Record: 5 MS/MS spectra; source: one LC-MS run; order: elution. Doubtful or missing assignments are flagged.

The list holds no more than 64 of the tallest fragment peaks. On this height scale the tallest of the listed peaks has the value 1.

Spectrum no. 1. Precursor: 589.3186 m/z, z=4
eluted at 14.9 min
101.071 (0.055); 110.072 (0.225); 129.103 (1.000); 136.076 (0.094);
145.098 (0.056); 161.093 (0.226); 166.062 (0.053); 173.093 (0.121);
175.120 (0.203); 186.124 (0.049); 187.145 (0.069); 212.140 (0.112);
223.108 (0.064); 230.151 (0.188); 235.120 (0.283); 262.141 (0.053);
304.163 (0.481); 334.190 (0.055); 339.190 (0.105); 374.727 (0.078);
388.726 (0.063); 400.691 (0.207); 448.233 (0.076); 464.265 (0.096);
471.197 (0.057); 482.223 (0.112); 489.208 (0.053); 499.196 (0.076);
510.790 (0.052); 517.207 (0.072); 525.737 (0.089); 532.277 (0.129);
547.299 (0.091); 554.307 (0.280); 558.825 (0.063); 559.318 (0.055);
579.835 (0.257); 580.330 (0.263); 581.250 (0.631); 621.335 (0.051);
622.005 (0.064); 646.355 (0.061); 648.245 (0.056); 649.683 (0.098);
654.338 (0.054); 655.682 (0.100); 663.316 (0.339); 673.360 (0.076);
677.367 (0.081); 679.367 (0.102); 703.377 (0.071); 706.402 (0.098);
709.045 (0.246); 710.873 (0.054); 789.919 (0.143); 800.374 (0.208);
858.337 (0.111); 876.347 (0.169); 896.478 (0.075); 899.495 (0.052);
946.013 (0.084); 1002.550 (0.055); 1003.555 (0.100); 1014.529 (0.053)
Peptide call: TKPHVNVGTIGHVDHGKTTLTAA
Confidence in the match: 90%
Modified residues: none
Share of listed intensity explained: 25%
Residues whose order the peaks leave open: T1-K2, P3-H4, G8-T9, G11-H12, H15-L20
Peak annotations:
101.071 (0.055) <n/a>; 110.072 (0.225) <imm(H)>; 129.103 (1.000) <n/a>; 136.076 (0.094) <n/a>;
145.098 (0.056) <n/a>; 161.093 (0.226) <y2>; 166.062 (0.053) <n/a>; 173.093 (0.121) <n/a>;
175.120 (0.203) <n/a>; 186.124 (0.049) <n/a>; 187.145 (0.069) <n/a>; 212.140 (0.112) <b2-H2O>;
223.108 (0.064) <n/a>; 230.151 (0.188) <b2>; 235.120 (0.283) <n/a>; 262.141 (0.053) <y3>;
304.163 (0.481) <n/a>; 334.190 (0.055) <int PHV>; 339.190 (0.105) <b6²⁺>; 374.727 (0.078) <n/a>;
388.726 (0.063) <b7²⁺>; 400.691 (0.207) <n/a>; 448.233 (0.076) <int PHVN>; 464.265 (0.096) <b4>;
471.197 (0.057) <n/a>; 482.223 (0.112) <n/a>; 489.208 (0.053) <n/a>; 499.196 (0.076) <n/a>;
510.790 (0.052) <n/a>; 517.207 (0.072) <n/a>; 525.737 (0.089) <n/a>; 532.277 (0.129) <n/a>;
547.299 (0.091) <int PHVNV>; 554.307 (0.280) <n/a>; 558.825 (0.063) <n/a>; 559.318 (0.055) <y6-H2O>;
579.835 (0.257) <n/a>; 580.330 (0.263) <n/a>; 581.250 (0.631) <n/a>; 621.335 (0.051) <b12²⁺>;
622.005 (0.064) <n/a>; 646.355 (0.061) <n/a>; 648.245 (0.056) <n/a>; 649.683 (0.098) <n/a>;
654.338 (0.054) <y13²⁺>; 655.682 (0.100) <n/a>; 663.316 (0.339) <n/a>; 673.360 (0.076) <n/a>;
677.367 (0.081) <b6>; 679.367 (0.102) <n/a>; 703.377 (0.071) <n/a>; 706.402 (0.098) <n/a>;
709.045 (0.246) <y21³⁺>; 710.873 (0.054) <y14²⁺>; 789.919 (0.143) <y16²⁺>; 800.374 (0.208) <n/a>;
858.337 (0.111) <n/a>; 876.347 (0.169) <n/a>; 896.478 (0.075) <y18²⁺>; 899.495 (0.052) <y9>;
946.013 (0.084) <y19²⁺>; 1002.550 (0.055) <n/a>; 1003.555 (0.100) <n/a>; 1014.529 (0.053) <y10>

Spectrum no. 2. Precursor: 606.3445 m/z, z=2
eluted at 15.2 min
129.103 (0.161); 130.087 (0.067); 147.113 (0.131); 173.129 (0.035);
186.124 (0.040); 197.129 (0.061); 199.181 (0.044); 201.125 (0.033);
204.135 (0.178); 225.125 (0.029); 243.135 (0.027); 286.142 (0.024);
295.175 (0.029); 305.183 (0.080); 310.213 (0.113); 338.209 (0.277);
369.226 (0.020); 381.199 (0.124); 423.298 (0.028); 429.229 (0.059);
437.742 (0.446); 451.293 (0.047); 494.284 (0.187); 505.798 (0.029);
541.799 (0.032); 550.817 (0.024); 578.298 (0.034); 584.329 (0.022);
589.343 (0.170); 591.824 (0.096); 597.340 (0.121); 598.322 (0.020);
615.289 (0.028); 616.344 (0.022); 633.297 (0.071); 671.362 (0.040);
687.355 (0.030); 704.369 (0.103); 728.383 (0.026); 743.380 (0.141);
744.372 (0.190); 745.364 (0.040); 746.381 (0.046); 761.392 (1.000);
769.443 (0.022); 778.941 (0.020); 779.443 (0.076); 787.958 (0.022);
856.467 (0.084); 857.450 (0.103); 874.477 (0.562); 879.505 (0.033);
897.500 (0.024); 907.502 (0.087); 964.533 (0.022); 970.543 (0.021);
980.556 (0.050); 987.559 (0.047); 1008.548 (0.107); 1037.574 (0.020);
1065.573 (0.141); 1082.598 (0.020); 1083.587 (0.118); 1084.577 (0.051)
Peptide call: (pyro)-ELILGDRQTGK
Confidence in the match: 75%
Peak annotations:
129.103 (0.161) <y1-H2O>; 130.087 (0.067) <y1-NH3>; 147.113 (0.131) <y1>; 173.129 (0.035) <n/a>;
186.124 (0.040) <y2-H2O>; 197.129 (0.061) <a2>; 199.181 (0.044) <n/a>; 201.125 (0.033) <n/a>;
204.135 (0.178) <y2>; 225.125 (0.029) <b2>; 243.135 (0.027) <n/a>; 286.142 (0.024) <int LGD>;
295.175 (0.029) <y5²⁺>; 305.183 (0.080) <y3>; 310.213 (0.113) <a3>; 338.209 (0.277) <b3>;
369.226 (0.020) <n/a>; 381.199 (0.124) <y7²⁺>; 423.298 (0.028) <a4>; 429.229 (0.059) <y8-NH3²⁺>;
437.742 (0.446) <y8²⁺>; 451.293 (0.047) <b4>; 494.284 (0.187) <y9²⁺>; 505.798 (0.029) <n/a>;
541.799 (0.032) <n/a>; 550.817 (0.024) <n/a>; 578.298 (0.034) <n/a>; 584.329 (0.022) <n/a>;
589.343 (0.170) <y5>; 591.824 (0.096) <n/a>; 597.340 (0.121) <precursor-H2O²⁺>; 598.322 (0.020) <n/a>;
615.289 (0.028) <n/a>; 616.344 (0.022) <n/a>; 633.297 (0.071) <n/a>; 671.362 (0.040) <n/a>;
687.355 (0.030) <n/a>; 704.369 (0.103) <y6>; 728.383 (0.026) <n/a>; 743.380 (0.141) <y7-H2O>;
744.372 (0.190) <y7-NH3>; 745.364 (0.040) <n/a>; 746.381 (0.046) <n/a>; 761.392 (1.000) <y7>;
769.443 (0.022) <n/a>; 778.941 (0.020) <n/a>; 779.443 (0.076) <b7>; 787.958 (0.022) <n/a>;
856.467 (0.084) <y8-H2O>; 857.450 (0.103) <y8-NH3>; 874.477 (0.562) <y8>; 879.505 (0.033) <a8>;
897.500 (0.024) <n/a>; 907.502 (0.087) <b8>; 964.533 (0.022) <n/a>; 970.543 (0.021) <y9-NH3>;
980.556 (0.050) <a9>; 987.559 (0.047) <y9>; 1008.548 (0.107) <b9>; 1037.574 (0.020) <a10>;
1065.573 (0.141) <b10>; 1082.598 (0.020) <n/a>; 1083.587 (0.118) <n/a>; 1084.577 (0.051) <n/a>

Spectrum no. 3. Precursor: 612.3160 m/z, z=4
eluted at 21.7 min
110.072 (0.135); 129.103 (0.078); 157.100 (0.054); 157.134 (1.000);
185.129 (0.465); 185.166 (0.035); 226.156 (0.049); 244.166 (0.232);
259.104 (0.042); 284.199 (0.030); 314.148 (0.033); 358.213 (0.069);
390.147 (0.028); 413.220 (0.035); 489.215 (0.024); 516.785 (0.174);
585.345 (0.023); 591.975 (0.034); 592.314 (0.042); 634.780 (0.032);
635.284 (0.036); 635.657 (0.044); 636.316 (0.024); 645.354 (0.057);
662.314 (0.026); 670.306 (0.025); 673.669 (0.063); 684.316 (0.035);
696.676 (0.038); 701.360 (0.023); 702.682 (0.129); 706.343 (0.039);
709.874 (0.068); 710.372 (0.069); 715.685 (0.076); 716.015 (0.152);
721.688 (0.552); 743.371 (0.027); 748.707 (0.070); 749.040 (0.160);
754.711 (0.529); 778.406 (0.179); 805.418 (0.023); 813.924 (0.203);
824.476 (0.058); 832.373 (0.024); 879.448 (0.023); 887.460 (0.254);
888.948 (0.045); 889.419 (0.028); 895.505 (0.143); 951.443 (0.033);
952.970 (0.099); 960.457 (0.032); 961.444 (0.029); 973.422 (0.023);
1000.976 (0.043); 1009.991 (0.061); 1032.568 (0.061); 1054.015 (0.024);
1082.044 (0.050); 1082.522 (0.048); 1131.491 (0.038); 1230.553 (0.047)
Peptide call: AIVGSNMFAHESGIHAD(-h2o)GALKNPK
Confidence in the match: 85%
Modified residues: dehydration on D17
Share of listed intensity explained: 77%
Residues whose order the peaks leave open: A1-I2, S12-I14, A16-K21, P23-K24
Peak annotations:
110.072 (0.135) <imm(H)>; 129.103 (0.078) <y1-H2O>; 157.100 (0.054) <int VG>; 157.134 (1.000) <a2>;
185.129 (0.465) <b2>; 185.166 (0.035) <n/a>; 226.156 (0.049) <y2-H2O>; 244.166 (0.232) <y2>;
259.104 (0.042) <int GSN>; 284.199 (0.030) <b3>; 314.148 (0.033) <n/a>; 358.213 (0.069) <y3>;
390.147 (0.028) <int GSNM>; 413.220 (0.035) <n/a>; 489.215 (0.024) <n/a>; 516.785 (0.174) <y10²⁺>;
585.345 (0.023) <n/a>; 591.975 (0.034) <y17³⁺>; 592.314 (0.042) <y17³⁺ M+1>; 634.780 (0.032) <n/a>;
635.284 (0.036) <n/a>; 635.657 (0.044) <y18³⁺>; 636.316 (0.024) <n/a>; 645.354 (0.057) <y13²⁺>;
662.314 (0.026) <n/a>; 670.306 (0.025) <n/a>; 673.669 (0.063) <y19³⁺>; 684.316 (0.035) <n/a>;
696.676 (0.038) <n/a>; 701.360 (0.023) <y14-NH3²⁺>; 702.682 (0.129) <y20³⁺>; 706.343 (0.039) <n/a>;
709.874 (0.068) <y14²⁺>; 710.372 (0.069) <y14²⁺ M+1>; 715.685 (0.076) <n/a>; 716.015 (0.152) <n/a>;
721.688 (0.552) <y21³⁺>; 743.371 (0.027) <n/a>; 748.707 (0.070) <n/a>; 749.040 (0.160) <n/a>;
754.711 (0.529) <y22³⁺>; 778.406 (0.179) <y15²⁺>; 805.418 (0.023) <y16-NH3²⁺>; 813.924 (0.203) <y16²⁺>;
824.476 (0.058) <n/a>; 832.373 (0.024) <n/a>; 879.448 (0.023) <n/a>; 887.460 (0.254) <y17²⁺>;
888.948 (0.045) <n/a>; 889.419 (0.028) <n/a>; 895.505 (0.143) <y9>; 951.443 (0.033) <n/a>;
952.970 (0.099) <y18²⁺>; 960.457 (0.032) <n/a>; 961.444 (0.029) <n/a>; 973.422 (0.023) <n/a>;
1000.976 (0.043) <n/a>; 1009.991 (0.061) <n/a>; 1032.568 (0.061) <y10>; 1054.015 (0.024) <n/a>;
1082.044 (0.050) <n/a>; 1082.522 (0.048) <n/a>; 1131.491 (0.038) <n/a>; 1230.553 (0.047) <n/a>

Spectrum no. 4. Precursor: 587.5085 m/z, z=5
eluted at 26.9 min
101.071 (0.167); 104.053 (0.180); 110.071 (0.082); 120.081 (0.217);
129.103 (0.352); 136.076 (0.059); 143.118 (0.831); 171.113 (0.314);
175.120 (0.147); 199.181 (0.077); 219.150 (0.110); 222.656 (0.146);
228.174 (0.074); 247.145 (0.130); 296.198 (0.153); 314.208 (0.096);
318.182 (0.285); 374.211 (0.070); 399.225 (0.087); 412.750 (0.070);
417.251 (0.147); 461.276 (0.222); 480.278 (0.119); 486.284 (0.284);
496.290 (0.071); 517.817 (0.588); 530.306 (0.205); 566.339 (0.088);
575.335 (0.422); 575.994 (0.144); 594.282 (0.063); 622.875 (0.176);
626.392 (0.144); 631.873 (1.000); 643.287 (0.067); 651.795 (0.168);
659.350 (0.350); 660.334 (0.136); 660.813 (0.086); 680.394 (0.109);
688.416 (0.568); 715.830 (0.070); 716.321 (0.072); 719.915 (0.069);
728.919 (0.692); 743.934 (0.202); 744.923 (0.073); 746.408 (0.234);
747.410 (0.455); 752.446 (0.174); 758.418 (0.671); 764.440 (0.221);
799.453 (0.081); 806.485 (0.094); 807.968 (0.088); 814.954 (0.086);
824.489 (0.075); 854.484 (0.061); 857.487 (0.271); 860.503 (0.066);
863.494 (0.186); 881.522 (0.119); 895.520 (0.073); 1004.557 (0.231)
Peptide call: GLMT(-h2o)TVHSYTNDQQILDLPHKDLRR
Confidence in the match: 20%
Next best: GLMTT(-h2o)VHSYTNDQQILDLPHKDLRR (prob. 20%); GLMTTVHSYT(-h2o)NDQQILDLPHKDLRR (prob. 20%); GLMTTVHS(-h2o)YTNDQQILDLPHKDLRR (prob. 15%)
Same sequence; the site is what is uncertain.
Peak annotations for the leading candidate:
101.071 (0.167) <imm(Q)>; 104.053 (0.180) <imm(M)>; 110.071 (0.082) <imm(H)>; 120.081 (0.217) <n/a>;
129.103 (0.352) <n/a>; 136.076 (0.059) <imm(Y)>; 143.118 (0.831) <a2>; 171.113 (0.314) <b2>;
175.120 (0.147) <y1>; 199.181 (0.077) <n/a>; 219.150 (0.110) <n/a>; 222.656 (0.146) <y3²⁺>;
228.174 (0.074) <n/a>; 247.145 (0.130) <n/a>; 296.198 (0.153) <n/a>; 314.208 (0.096) <n/a>;
318.182 (0.285) <n/a>; 374.211 (0.070) <n/a>; 399.225 (0.087) <n/a>; 412.750 (0.070) <y6²⁺>;
417.251 (0.147) <n/a>; 461.276 (0.222) <y7²⁺>; 480.278 (0.119) <n/a>; 486.284 (0.284) <n/a>;
496.290 (0.071) <n/a>; 517.817 (0.588) <y8²⁺>; 530.306 (0.205) <n/a>; 566.339 (0.088) <n/a>;
575.335 (0.422) <y9²⁺>; 575.994 (0.144) <n/a>; 594.282 (0.063) <b11²⁺>; 622.875 (0.176) <n/a>;
626.392 (0.144) <n/a>; 631.873 (1.000) <y10²⁺>; 643.287 (0.067) <b12-NH3²⁺>; 651.795 (0.168) <b12²⁺>;
659.350 (0.350) <n/a>; 660.334 (0.136) <n/a>; 660.813 (0.086) <n/a>; 680.394 (0.109) <n/a>;
688.416 (0.568) <y11²⁺>; 715.830 (0.070) <b13²⁺>; 716.321 (0.072) <n/a>; 719.915 (0.069) <n/a>;
728.919 (0.692) <n/a>; 743.934 (0.202) <y12-NH3²⁺>; 744.923 (0.073) <n/a>; 746.408 (0.234) <n/a>;
747.410 (0.455) <n/a>; 752.446 (0.174) <y12²⁺>; 758.418 (0.671) <n/a>; 764.440 (0.221) <n/a>;
799.453 (0.081) <n/a>; 806.485 (0.094) <y6-H2O>; 807.968 (0.088) <y13-NH3²⁺>; 814.954 (0.086) <n/a>;
824.489 (0.075) <y6>; 854.484 (0.061) <n/a>; 857.487 (0.271) <n/a>; 860.503 (0.066) <n/a>;
863.494 (0.186) <n/a>; 881.522 (0.119) <n/a>; 895.520 (0.073) <n/a>; 1004.557 (0.231) <n/a>

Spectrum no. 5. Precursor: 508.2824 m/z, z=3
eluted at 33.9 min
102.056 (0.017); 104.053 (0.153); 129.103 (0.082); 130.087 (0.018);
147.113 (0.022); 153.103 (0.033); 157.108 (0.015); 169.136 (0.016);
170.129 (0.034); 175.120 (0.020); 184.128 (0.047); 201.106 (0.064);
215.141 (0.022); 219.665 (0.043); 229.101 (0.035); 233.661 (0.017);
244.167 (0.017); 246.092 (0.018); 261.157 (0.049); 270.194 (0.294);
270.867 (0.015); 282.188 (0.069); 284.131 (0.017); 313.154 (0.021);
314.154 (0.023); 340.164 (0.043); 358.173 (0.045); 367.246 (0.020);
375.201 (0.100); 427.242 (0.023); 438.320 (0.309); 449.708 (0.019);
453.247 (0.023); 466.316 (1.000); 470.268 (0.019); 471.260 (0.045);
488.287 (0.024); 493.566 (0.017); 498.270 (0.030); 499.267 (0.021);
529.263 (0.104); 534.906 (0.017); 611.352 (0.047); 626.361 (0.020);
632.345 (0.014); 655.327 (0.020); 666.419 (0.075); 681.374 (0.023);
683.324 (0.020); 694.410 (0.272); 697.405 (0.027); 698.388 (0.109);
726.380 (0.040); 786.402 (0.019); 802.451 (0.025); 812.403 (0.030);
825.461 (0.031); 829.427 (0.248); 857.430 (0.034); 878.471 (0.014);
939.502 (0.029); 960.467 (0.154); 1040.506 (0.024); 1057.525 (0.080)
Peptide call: unidentified

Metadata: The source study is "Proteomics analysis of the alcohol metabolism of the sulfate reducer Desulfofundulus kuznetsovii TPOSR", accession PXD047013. The specimen is from Desulfofundulus sp. TPOSR. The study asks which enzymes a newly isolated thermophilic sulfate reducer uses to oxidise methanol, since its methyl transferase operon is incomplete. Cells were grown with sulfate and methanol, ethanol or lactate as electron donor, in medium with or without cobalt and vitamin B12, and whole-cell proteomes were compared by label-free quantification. Conditions of this sample: strain: TPOSR (DSM 110707); genome: GCF_011393055.1; material: cells; treatment: lactate (20 mM) as electron donor; time: mid-exponential phase. The digesting enzyme was trypsin. The mass spectrometer used was Orbitrap Exploris 480, with HCD as the fragmentation method.